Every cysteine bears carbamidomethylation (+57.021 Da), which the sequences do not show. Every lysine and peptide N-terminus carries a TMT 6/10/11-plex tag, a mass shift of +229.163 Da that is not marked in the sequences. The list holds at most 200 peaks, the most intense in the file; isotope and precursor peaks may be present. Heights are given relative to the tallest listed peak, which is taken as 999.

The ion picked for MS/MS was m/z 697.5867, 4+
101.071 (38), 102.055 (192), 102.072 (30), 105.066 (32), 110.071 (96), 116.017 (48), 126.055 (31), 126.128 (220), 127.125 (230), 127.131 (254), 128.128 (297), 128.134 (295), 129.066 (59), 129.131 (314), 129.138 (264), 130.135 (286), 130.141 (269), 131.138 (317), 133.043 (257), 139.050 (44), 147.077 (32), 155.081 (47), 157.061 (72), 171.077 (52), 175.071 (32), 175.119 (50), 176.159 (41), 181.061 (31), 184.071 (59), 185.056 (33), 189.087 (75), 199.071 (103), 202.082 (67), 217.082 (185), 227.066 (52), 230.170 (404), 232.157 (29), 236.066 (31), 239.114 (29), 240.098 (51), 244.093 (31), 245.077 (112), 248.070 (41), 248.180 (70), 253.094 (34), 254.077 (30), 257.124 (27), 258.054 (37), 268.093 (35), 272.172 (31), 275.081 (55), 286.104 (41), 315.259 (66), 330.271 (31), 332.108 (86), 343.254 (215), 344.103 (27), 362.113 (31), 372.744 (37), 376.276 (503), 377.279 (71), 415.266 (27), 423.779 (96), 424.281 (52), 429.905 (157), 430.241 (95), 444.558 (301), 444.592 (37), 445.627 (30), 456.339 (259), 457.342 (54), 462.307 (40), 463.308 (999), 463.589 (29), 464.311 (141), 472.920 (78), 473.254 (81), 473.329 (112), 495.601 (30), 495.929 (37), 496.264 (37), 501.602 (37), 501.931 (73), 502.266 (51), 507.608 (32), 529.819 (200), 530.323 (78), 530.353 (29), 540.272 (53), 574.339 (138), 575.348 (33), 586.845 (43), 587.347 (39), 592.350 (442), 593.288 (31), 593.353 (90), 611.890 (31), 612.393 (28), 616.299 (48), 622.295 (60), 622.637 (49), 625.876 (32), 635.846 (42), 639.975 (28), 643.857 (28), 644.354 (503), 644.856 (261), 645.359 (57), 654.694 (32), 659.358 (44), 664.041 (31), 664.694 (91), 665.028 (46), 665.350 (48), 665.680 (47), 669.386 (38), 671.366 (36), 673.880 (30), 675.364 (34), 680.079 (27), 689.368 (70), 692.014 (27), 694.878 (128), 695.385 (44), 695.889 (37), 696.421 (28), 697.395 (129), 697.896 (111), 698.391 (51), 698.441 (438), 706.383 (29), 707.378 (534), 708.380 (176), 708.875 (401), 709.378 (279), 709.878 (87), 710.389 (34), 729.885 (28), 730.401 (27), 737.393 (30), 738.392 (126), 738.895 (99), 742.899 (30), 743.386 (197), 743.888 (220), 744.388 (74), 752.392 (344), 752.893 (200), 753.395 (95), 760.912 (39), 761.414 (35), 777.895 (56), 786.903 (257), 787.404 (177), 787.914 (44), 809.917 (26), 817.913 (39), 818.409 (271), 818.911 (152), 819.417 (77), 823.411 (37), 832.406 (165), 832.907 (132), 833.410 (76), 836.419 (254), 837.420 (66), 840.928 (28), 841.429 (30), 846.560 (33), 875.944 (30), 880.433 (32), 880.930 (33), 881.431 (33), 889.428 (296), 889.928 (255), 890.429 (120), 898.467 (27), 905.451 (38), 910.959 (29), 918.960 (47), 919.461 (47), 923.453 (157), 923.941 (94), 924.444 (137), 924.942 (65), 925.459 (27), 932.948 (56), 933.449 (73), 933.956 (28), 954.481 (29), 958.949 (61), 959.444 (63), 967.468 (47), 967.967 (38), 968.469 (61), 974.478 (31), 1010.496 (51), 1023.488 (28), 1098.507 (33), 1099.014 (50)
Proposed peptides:
  ILPHRPDNDESCNSSEDESK | 99%
Modified residues: only the fixed ones | Theoretical neutral mass: 2786.3183 Da | Protein: Autotaxin (Enpp2, Q64610) | Residues: 819-838 | Taxon: Rattus norvegicus | Measured neutral mass: 2786.318 Da | Order not fixed by the main ion series: P3-R5, P6-D7
Peak labels: y1 (376.276); y2 (463.308); y2++ (232.157); y3 (592.350); y4 (707.378); y5 (836.419); y6 (923.453); b1 (343.254); b2 (456.339); b5++ (423.779); b7++ (529.819); b8++ (586.845); b9++ (644.354); b9+++ (429.905); b10++ (708.875); b10+++ (472.920); b11++ (752.392); b11+++ (501.931); b12++ (832.406); b13++ (889.428); b13+++ (593.288); b14++ (932.948); b14+++ (622.295); y3-H2O (574.339); y4-H2O (689.368); y5-H2O (818.409); b5-NH3++ (415.266); b9-NH3++ (635.846); b11-H2O++ (743.386); b14-H2O++ (923.941); a1 (315.259); int. SS-CO (147.077); int. SS-H2O (157.061); int. SS (175.071); int. NS-H2O (184.071); int. ES-CO (189.087); int. ES-H2O (199.071); int. NS (202.082); int. ES (217.082); int. DE-H2O (227.066); int. DE (245.077); int. SC (248.070); int. CN (275.081); int. DES (332.108); int. SCN-H2O (344.103); int. SCN (362.113); imm. E (102.055); imm. H (110.071); imm. C(cam) (133.043); whole tag (230.170); tag reporter (126.128); tag reporter (127.125); tag reporter (127.131); tag reporter (128.128); tag reporter (128.134); tag reporter (129.131); tag reporter (129.138); tag reporter (130.135); tag reporter (130.141); tag reporter (131.138); y1 isotope (377.279); b5++ isotope (424.281); b9+++ isotope (430.241); b2 isotope (457.342); y2 isotope (464.311); b10+++ isotope (473.254); b11+++ isotope (502.266); b7++ isotope (530.323); b8++ isotope (587.347); y3 isotope (593.353); b9++ isotope (644.856); b9++ 2nd isotope (645.359); y4 isotope (708.380); b10++ isotope (709.378); b10++ 2nd isotope (709.878); b11-H2O++ isotope (743.888); b11-H2O++ 2nd isotope (744.388); b11++ isotope (752.893); b11++ 2nd isotope (753.395); y5-H2O isotope (819.417); b12++ isotope (832.907); b12++ 2nd isotope (833.410); y5 isotope (837.420); b13++ isotope (889.928); b13++ 2nd isotope (890.429); b14-H2O++ isotope (924.444); b14-H2O++ 2nd isotope (924.942); b14++ isotope (933.449); b14++ 2nd isotope (933.956)

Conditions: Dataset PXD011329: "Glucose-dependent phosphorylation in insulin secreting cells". Taxon: Rattus norvegicus. Sample details: strain: INS-1E; material: cell lysate; medium: Krebs-Ringer bicarbonate HEPES buffer; extract: TiO2 phosphopeptide-enriched; multiplexed conditions: high glucose 16.7 mM and low glucose 2.5 mM at 5, 30 and 60 min. Enzyme: trypsin. The spectra were recorded on LTQ Orbitrap Elite.